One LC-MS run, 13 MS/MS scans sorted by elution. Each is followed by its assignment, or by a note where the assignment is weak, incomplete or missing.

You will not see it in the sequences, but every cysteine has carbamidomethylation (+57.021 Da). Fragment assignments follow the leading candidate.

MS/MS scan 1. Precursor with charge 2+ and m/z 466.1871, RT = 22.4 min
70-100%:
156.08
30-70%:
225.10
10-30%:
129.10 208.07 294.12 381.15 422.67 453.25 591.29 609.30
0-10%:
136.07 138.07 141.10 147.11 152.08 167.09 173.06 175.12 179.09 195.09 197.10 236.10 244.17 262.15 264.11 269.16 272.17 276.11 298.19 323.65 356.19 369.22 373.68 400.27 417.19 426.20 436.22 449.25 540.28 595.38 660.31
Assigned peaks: 156.08 [y1] | 225.10 [b2] | 609.30 [y6-H3PO4] | 294.12 [b3-H3PO4] | 422.67 [y7^2] | 381.15 [b4-H3PO4] | 453.25 [y4] | 197.10 [a2] | 540.28 [y5] | 417.19 [p-H3PO4^2] | 269.16 [y2] | 373.68 [y7-H3PO4^2] | 356.19 [y3] | 138.07 [y1-H2O]
Best hit: SHS[+79.9663]SPSLH (probable); or SHSS[+79.9663]PSLH (outside chance)
Modified residues: phosphorylation on S3 | Matched intensity: 64% | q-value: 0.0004

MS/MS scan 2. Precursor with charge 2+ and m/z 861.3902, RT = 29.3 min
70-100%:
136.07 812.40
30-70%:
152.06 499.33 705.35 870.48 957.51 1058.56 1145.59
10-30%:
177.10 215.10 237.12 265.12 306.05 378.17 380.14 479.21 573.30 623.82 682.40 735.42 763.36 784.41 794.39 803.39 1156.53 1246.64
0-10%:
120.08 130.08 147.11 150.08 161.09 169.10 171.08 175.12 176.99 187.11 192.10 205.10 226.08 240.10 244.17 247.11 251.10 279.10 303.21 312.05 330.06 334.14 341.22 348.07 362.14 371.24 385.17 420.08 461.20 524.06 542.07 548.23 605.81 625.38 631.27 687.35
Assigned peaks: 812.40 [p-H3PO4^2] | 957.51 [y10-H3PO4] | 1145.59 [y12-H3PO4] | 1058.56 [y11-H3PO4] | 499.33 [y4] | 870.48 [y9-H3PO4] | 682.40 [y7-H3PO4] | 1246.64 [y13-H3PO4] | 623.82 [y13-H3PO4^2] | 215.10 [b2] | 573.30 [y12-H3PO4^2] | 378.17 [b3] | 1156.53 [y11] | 265.12 [int YT] | 479.21 [b4] | 237.12 [int YT-CO] | 380.14 [int DYT] | 548.23 [b5-H2O] | 625.38 [y6-H3PO4] | 362.14 [int DYT-H2O] | 303.21 [y2] | 279.10 [int DY] | 247.11 [int YT-H2O] | 147.11 [y1] | 461.20 [b4-H2O] | 130.08 [y1-NH3] | 251.10 [int DY-CO] | 187.11 [a2]
Best hit: VDYTSTSSTGGS[+79.9663]PVRK (secure)
Modified residues: phosphorylation on S12 | Matched intensity: 57%

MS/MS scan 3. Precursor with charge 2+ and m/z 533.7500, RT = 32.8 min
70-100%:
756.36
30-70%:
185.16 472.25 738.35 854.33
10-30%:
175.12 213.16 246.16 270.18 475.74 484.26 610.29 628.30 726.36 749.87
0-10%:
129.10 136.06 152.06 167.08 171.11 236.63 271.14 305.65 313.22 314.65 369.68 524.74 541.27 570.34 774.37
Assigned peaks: 756.36 [y8-H3PO4] | 185.16 [a2] | 472.25 [y4] | 854.33 [y8] | 628.30 [y6-H3PO4] | 175.12 [y1] | 246.16 [y2] | 213.16 [b2] | 270.18 [b3] | 171.11 [int LG] | 541.27 [y5-H3PO4] | 314.65 [y6-H3PO4^2] | 271.14 [y5-H3PO4^2]
Best hit: VLGASS[+79.9663]PEAR (secure)
Modified residues: phosphorylation on S6 | Matched intensity: 67%

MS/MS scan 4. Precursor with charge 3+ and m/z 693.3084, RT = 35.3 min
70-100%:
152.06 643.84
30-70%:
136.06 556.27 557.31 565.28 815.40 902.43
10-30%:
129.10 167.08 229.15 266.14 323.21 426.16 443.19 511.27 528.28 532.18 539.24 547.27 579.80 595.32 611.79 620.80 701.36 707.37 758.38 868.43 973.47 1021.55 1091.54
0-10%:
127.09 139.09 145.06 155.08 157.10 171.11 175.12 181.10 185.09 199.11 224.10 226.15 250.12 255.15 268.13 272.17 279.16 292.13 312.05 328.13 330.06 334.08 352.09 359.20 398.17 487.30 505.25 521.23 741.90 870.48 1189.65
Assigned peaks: 556.27 [b6] | 902.43 [y10] | 815.40 [y9] | 557.31 [y5] | 758.38 [y8] | 620.80 [y14-H3PO4^2] | 528.28 [a6] | 973.47 [y11] | 443.19 [b5] | 426.16 [b5-NH3] | 701.36 [y7] | 539.24 [b6-NH3] | 167.08 [b2-H2O] | 185.09 [b2] | 279.16 [y5^2] | 175.12 [y1] | 352.09 [int PSS[+79.9663]] | 272.17 [y2] | 199.11 [int PT] | 359.20 [y3] | 157.10 [a2] | 334.08 [int PSS[+79.9663]-H2O] | 145.06 [int SG] | 171.11 [int PT-CO] | 181.10 [int PT-H2O] | 255.15 [y2-NH3]
Best hit: PSSGNIPSS[+79.9663]PTASGGGSPTSPR (probable)
Modified residues: phosphorylation on S9 | Matched intensity: 45%

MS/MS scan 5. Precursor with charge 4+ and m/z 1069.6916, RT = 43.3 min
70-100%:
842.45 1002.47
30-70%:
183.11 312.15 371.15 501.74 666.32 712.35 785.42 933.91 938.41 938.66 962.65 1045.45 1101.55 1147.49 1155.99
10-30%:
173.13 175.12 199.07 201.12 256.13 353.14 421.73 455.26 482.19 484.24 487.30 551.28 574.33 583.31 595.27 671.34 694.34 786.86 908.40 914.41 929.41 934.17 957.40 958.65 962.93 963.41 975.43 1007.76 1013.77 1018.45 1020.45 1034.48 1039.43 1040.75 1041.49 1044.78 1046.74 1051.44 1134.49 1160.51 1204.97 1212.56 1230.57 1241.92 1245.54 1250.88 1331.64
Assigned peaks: 1002.47 [y9] | 842.45 [y8] | 371.15 [int SEPG] | 785.42 [y7] | 501.74 [y9^2] | 183.11 [b2-H2O] | 666.32 [y12^2] | 312.15 [b3-H2O] | 1101.55 [y10] | 487.30 [y4] | 175.12 [y1] | 786.86 [y15-H3PO4^2] | 908.40 [y17-H3PO4^2] | 484.24 [b5] | 421.73 [y8^2] | 551.28 [y10^2] | 583.31 [int PGTDLV] | 1331.64 [y12] | 671.34 [y6-NH3] | 201.12 [b2] | 173.13 [a2] | 574.33 [y5] | 256.13 [int PGT]
Best hit: LSEPGTDLVEPS[+79.9663]PKHT[+79.9663]PNTSDNEGS[+79.9663]DTEVCGPNSPSKR (outside chance); or LS[+79.9663]EPGTDLVEPS[+79.9663]PKHTPNTSDNEGS[+79.9663]DTEVCGPNSPSKR (outside chance); or LSEPGTDLVEPS[+79.9663]PKHTPNTS[+79.9663]DNEGS[+79.9663]DTEVCGPNSPSKR (outside chance); or LSEPGT[+79.9663]DLVEPS[+79.9663]PKHTPNTSDNEGS[+79.9663]DTEVCGPNSPSKR (outside chance)

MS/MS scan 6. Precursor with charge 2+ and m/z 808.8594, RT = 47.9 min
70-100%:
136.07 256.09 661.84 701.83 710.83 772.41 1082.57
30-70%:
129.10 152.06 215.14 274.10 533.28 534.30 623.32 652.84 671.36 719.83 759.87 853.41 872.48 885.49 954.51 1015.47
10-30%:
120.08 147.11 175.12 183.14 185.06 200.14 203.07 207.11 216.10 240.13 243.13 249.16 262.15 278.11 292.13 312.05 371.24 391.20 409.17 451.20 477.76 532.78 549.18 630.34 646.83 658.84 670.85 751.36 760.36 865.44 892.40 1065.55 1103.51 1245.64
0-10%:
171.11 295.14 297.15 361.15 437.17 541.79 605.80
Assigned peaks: 1082.57 [y9-H3PO4] | 772.41 [y6] | 256.09 [b3-H2O] | 954.51 [y8-H3PO4] | 623.32 [y10-H3PO4^2] | 759.87 [p-H3PO4^2] | 671.36 [y5] | 215.14 [y2] | 274.10 [b3] | 885.49 [y7] | 534.30 [y4] | 1245.64 [y10-H3PO4] | 185.06 [b2-H2O] | 477.76 [y8-H3PO4^2] | 371.24 [y3] | 658.84 [y11-H3PO4^2] | 203.07 [b2] | 409.17 [a4] | 437.17 [b4] | 541.79 [y9-H3PO4^2]
Best hit: DSAYQS[+79.9663]ITHYRPV (secure)
Modified residues: phosphorylation on S6 | Matched intensity: 40% | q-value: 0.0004

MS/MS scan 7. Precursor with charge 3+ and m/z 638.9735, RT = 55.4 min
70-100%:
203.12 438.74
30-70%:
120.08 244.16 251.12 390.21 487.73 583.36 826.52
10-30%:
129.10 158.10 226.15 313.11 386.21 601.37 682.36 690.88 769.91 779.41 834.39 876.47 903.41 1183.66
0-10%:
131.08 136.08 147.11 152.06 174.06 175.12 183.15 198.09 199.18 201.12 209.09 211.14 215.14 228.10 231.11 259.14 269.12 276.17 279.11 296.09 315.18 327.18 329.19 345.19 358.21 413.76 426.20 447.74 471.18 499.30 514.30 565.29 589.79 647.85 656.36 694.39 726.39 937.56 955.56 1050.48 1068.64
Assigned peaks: 251.12 [a2] | 120.08 [imm(F)] | 826.52 [y7] | 244.16 [y2] | 583.36 [int PKPLF] | 601.37 [y5] | 129.10 [y1-H2O] | 769.91 [y14-H3PO4^2] | 690.88 [y12-H3PO4^2] | 226.15 [y2-H2O] | 1183.66 [y10] | 955.56 [y8] | 726.39 [y13-H3PO4^2] | 147.11 [y1] | 279.11 [b2] | 1068.64 [y9] | 413.76 [y7^2] | 358.21 [int PLF] | 647.85 [y11-NH3^2] | 656.36 [y11^2]
Best hit: FMSAS[+79.9663]QDLEPKPLFPK (secure)
Modified residues: phosphorylation on S5 | Matched intensity: 44%

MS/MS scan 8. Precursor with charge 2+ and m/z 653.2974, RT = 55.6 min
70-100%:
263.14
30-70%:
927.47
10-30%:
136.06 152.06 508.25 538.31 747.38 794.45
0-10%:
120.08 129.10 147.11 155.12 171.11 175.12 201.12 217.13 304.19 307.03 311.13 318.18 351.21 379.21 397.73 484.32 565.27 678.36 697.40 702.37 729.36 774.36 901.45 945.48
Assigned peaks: 263.14 [y2] | 747.38 [b8-H3PO4] | 508.25 [b5] | 120.08 [imm(F)] | 678.36 [b7] | 945.48 [b10-H3PO4] | 565.27 [b6] | 379.21 [b4] | 351.21 [a4] | 171.11 [b2]
Best hit: LGAHEGLS[+79.9663]PTPF (probable); or LGAHEGLSPT[+79.9663]PF (outside chance)
Modified residues: phosphorylation on S8 | Matched intensity: 52% | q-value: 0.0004

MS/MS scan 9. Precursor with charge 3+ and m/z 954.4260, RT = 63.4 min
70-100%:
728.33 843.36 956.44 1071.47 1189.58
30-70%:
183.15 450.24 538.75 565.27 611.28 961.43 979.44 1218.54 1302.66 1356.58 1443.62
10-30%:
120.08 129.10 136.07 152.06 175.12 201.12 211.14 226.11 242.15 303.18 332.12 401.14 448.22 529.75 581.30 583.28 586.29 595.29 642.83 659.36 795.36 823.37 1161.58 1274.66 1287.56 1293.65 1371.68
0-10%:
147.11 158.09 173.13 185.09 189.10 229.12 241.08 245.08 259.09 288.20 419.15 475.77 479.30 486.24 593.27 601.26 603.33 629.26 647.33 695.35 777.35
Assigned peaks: 843.36 [y6] | 728.33 [y5] | 1071.47 [y8] | 1189.58 [b12] | 956.44 [y7] | 450.24 [y3] | 979.44 [b10] | 1302.66 [b13] | 565.27 [y4] | 961.43 [b10-H2O] | 611.28 [b6] | 538.75 [b11^2] | 1218.54 [y9] | 183.15 [int PL-CO] | 1287.56 [y10-H3PO4] | 175.12 [y1] | 529.75 [b11-H2O^2] | 211.14 [int PL] | 1161.58 [a12] | 583.28 [a6] | 120.08 [imm(F)] | 595.29 [b12^2] | 1371.68 [b14-H2O] | 201.12 [int VT] | 795.36 [b8] | 303.18 [y2] | 642.83 [b13-H2O^2] | 586.29 [b12-H2O^2] | 695.35 [b14^2] | 601.26 [y9-NH3^2] | 185.09 [int PS] | 777.35 [b8-H2O] | 158.09 [y1-NH3] | 173.13 [int VT-CO] | 229.12 [int DL]
Best hit: GSVTEHPSPSPLLSSS[+79.9663]FDLDYDFQR (probable); or GSVTEHPSPSPLLSS[+79.9663]SFDLDYDFQR (outside chance)
Modified residues: phosphorylation on S16 | Matched intensity: 75%

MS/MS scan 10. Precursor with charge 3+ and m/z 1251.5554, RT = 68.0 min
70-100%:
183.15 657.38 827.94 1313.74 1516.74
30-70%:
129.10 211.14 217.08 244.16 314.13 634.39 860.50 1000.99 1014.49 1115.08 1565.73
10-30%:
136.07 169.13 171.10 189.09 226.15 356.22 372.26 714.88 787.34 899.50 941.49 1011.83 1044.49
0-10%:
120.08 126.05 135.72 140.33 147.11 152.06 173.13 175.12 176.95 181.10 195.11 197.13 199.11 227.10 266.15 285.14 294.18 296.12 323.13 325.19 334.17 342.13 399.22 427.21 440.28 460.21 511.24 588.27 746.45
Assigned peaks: 183.15 [int PL-CO] | 827.94 [y15^2] | 657.38 [y12^2] | 1313.74 [y12] | 217.08 [b2] | 314.13 [b3] | 244.16 [y2] | 860.50 [y8] | 129.10 [y1-H2O] | 1014.49 [b9] | 211.14 [int PL] | 226.15 [y2-H2O] | 189.09 [a2] | 372.26 [y3] | 714.88 [y13^2] | 746.45 [y7] | 120.08 [imm(F)] | 588.27 [int PTFNQ] | 199.11 [int PT] | 399.22 [a4] | 147.11 [y1] | 460.21 [int PTFN] | 427.21 [b4] | 181.10 [int PT-H2O] | 296.12 [b3-H2O] | 227.10 [int EP] | 342.13 [int PED]
Best hit: SEPLPTFNQFS[+79.9663]PIS[+79.9663]S[+79.9663]PEPEDPIKDNGFGIKPK (favoured)

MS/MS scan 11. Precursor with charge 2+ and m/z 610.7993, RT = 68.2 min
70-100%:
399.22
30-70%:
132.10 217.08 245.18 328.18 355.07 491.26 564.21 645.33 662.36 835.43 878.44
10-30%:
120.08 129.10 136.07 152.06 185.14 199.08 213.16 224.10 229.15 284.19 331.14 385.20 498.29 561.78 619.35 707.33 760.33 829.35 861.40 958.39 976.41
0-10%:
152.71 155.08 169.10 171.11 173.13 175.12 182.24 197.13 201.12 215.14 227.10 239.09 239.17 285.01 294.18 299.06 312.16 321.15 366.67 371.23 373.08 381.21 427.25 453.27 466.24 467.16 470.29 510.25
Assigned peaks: 245.18 [y2] | 878.44 [b9-H3PO4] | 132.10 [y1] | 976.41 [b9] | 284.19 [b3] | 958.39 [b9-H2O] | 171.11 [b2] | 381.21 [b4-NH3]
Best hit: AVLNPT[+79.9663]NADIL (secure)
Modified residues: phosphorylation on T6 | Matched intensity: 19% | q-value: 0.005

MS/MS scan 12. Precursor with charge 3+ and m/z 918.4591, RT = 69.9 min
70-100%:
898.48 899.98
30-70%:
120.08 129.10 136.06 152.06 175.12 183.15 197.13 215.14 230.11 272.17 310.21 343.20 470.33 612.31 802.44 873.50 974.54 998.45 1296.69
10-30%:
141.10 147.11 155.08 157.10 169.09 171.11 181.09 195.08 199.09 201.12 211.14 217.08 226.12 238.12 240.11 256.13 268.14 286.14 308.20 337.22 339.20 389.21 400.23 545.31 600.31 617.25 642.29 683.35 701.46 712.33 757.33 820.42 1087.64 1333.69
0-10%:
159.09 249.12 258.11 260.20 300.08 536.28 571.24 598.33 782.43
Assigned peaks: 899.98 [y17^2] | 129.10 [y1-H2O] | 310.21 [b3-H2O] | 215.14 [b2] | 197.13 [b2-H2O] | 873.50 [y8] | 974.54 [y9] | 1087.64 [y10] | 1333.69 [y12] | 147.11 [y1] | 226.12 [int APG] | 701.46 [y6] | 286.14 [int GDL] | 400.23 [y7-NH3^2]
Best hit: LTLVCES[+79.9663]APGPITMDLTGDLEALKK at M+1 (probable)
Modified residues: phosphorylation on S7 | Matched intensity: 28% | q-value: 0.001

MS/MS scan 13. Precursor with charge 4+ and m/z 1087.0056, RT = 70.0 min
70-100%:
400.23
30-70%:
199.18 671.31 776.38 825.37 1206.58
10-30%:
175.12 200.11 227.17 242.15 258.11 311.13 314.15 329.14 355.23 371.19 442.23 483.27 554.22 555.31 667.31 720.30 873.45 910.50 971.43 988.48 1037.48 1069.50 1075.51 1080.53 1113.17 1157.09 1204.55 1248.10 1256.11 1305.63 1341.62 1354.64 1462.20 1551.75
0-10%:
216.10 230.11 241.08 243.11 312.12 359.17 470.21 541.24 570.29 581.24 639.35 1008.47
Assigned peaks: 400.23 [y3] | 776.38 [y14-H3PO4^2] | 1206.58 [y22-H3PO4^2] | 199.18 [a2] | 671.31 [y12-H3PO4^2] | 825.37 [y14^2] | 988.48 [y9-H3PO4] | 258.11 [int QE] | 329.14 [int QEA] | 1204.55 [y11-H3PO4] | 355.23 [b3] | 1075.51 [y10-H3PO4] | 227.17 [b2] | 242.15 [int LQ] | 873.45 [y8-H3PO4] | 483.27 [y4-H3PO4] | 175.12 [y1] | 1341.62 [y12-H3PO4] | 442.23 [int LQEA] | 971.43 [y8] | 1551.75 [y14-H3PO4] | 555.31 [b5] | 371.19 [int LQE] | 311.13 [int QEA-H2O] | 720.30 [y12^2] | 910.50 [b8] | 314.15 [int AQN] | 639.35 [y6-H3PO4] | 230.11 [int QE-CO] | 359.17 [int NLM] | 581.24 [y4] | 216.10 [int TN]
Best hit: ILQEAQNLMALTNVDT[+79.9663]PLKGGLNT[+79.9663]PLHESDFSGVT[+79.9663]PQR (uncertain); or ILQEAQNLMALT[+79.9663]NVDTPLKGGLNT[+79.9663]PLHESDFSGVT[+79.9663]PQR (outside chance); or ILQEAQNLMALT[+79.9663]NVDT[+79.9663]PLKGGLNTPLHESDFSGVT[+79.9663]PQR (outside chance)

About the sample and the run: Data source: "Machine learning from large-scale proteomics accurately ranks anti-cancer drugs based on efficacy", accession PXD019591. The sample was prepared from Homo sapiens. Conditions of this sample: material: cancer cell line. The digesting enzyme was trypsin. Instrument: Q Exactive Plus.